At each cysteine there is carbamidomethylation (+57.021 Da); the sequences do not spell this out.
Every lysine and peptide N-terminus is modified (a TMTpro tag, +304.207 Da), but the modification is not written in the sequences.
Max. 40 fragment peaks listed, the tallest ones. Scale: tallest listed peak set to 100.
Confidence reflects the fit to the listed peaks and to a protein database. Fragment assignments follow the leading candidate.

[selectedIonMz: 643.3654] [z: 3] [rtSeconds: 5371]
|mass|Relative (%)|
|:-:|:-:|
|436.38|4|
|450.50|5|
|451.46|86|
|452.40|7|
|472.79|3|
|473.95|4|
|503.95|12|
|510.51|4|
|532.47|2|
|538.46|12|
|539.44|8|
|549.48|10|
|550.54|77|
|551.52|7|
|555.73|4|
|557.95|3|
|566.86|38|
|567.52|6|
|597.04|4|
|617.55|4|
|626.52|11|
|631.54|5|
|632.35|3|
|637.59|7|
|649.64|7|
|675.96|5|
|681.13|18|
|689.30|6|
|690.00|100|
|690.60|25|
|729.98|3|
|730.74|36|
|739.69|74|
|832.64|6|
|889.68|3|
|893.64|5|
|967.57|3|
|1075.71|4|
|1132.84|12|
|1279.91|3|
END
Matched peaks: 451.46 y1 | 550.54 y2 | 649.64 y3 | 690.60 y11++ | 436.38 b1 | 549.48 b2 | 832.64 b5 | 889.68 b6 | 473.95 b7++ | 1075.71 b8 | 538.46 b8++ | 1132.84 b9 | 566.86 b9++ | 1279.91 b10 | 690.00 b11++ | 739.69 b12++ | 557.95 b9-H2O++ | 681.13 b11-H2O++ | 730.74 b12-H2O++ | 452.40 y1 M+1 | 551.52 y2 M+1
ID: MLGPEGGEGFVVK
Posterior probability: 99%
PTMs: only the fixed ones; Elemental formula: C75[13C]14H144N16[15N]4O24S; Intensity explained: 85%; Backbone bonds with an ion: 10 of 12; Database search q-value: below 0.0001; From protein: Heterogeneous nuclear ribonucleoprotein F (HNRNPF, P52597); Protein's organism: Homo sapiens; Observed mass: 1927.074 Da

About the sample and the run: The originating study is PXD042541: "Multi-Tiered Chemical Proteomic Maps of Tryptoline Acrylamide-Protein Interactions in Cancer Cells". Biological source: Homo sapiens. Human cancer cells treated with alkynylated stereoprobes; labelled proteins enriched and analysed by multiplexed chemoproteomic LC-MS/MS on Orbitrap Fusion/Eclipse. Sample conditions: strain: Ramos; material: cells. The peptides result from digestion with trypsin. Fragmentation was carried out by CID. Low-resolution MS/MS; allow 0.5 m/z on fragment masses.